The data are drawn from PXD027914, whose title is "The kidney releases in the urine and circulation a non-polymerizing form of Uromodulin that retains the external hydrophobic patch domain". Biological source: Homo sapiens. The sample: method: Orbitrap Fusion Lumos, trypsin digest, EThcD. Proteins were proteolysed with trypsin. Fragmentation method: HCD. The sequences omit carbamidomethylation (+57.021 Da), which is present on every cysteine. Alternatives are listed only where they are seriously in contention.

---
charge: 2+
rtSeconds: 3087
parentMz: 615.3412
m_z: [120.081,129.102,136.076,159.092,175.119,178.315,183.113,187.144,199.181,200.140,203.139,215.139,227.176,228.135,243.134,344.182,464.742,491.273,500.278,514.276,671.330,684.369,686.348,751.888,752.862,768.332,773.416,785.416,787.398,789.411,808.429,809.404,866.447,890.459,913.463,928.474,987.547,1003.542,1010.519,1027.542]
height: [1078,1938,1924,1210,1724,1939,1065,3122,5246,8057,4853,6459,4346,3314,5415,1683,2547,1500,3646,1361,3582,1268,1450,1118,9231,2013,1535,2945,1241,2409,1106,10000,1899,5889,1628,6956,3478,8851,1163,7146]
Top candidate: LETLDKNNVLA (99%)
Calculated monoisotopic mass: 1228.6663 Da | Precursor mass error: +1.2 ppm | Matched intensity: 31% | Backbone bonds with an ion: 5 of 10 | From protein: Olfactomedin-4 (OLFM4, Q6UX06) | Location: 201-211 | Species: Homo sapiens | Observed mass: 1228.668 Da | Specificity: one end was not made by the enzyme
Annotation:
203.139 → y2
773.416 → y7
987.547 → y9
243.134 → b2
344.182 → b3
928.474 → b8
464.742 → b8^2
1027.542 → b9
514.276 → b9^2
1010.519 → b9-NH3
215.139 → a2